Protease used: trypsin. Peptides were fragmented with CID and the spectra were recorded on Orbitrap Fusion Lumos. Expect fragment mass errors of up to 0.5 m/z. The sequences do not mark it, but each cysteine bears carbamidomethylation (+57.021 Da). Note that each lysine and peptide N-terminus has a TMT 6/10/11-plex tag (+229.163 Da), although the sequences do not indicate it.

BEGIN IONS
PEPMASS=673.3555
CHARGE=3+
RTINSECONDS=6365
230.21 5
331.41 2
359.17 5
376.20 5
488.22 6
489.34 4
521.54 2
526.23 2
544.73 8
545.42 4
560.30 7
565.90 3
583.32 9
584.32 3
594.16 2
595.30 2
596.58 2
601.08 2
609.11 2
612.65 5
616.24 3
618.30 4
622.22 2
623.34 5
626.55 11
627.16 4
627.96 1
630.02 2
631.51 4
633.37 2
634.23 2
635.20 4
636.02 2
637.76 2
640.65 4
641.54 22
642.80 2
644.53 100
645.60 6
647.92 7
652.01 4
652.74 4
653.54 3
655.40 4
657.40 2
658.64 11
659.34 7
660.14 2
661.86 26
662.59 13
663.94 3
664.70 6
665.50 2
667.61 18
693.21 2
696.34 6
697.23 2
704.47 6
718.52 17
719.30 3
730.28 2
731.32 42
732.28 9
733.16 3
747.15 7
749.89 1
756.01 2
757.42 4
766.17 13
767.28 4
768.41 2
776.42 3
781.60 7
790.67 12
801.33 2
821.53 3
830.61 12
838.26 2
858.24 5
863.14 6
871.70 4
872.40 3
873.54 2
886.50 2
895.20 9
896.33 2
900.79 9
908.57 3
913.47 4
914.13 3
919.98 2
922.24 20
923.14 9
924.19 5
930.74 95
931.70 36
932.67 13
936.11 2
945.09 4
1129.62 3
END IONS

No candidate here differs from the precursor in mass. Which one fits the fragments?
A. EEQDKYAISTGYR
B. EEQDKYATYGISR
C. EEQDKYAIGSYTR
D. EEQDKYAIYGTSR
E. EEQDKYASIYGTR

Answer: C, EEQDKYAIGSYTR. Match counts for b and y ions: 16 for A, 15 for B, 20 for C, 16 for D and 16 for E.

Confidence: near certain
Peak annotations:
583.32	y5
696.34	y6 +I
930.74	y8 +YA
644.53	y9²⁺ +K
766.17	y11²⁺ +QD
830.61	y12²⁺ +E
359.17	b1 +E
488.22	b2 +E
616.24	b3 +Q
731.32	b4 +D
544.73	b5²⁺ +K
626.55	b6²⁺ +Y
661.86	b7²⁺ +A
718.52	b8²⁺ +I
790.67	b10²⁺ +GS
667.61	precursor-H2O³⁺
584.32	y5 isotope
697.23	y6 isotope
732.28	b4 isotope
931.70	y8 isotope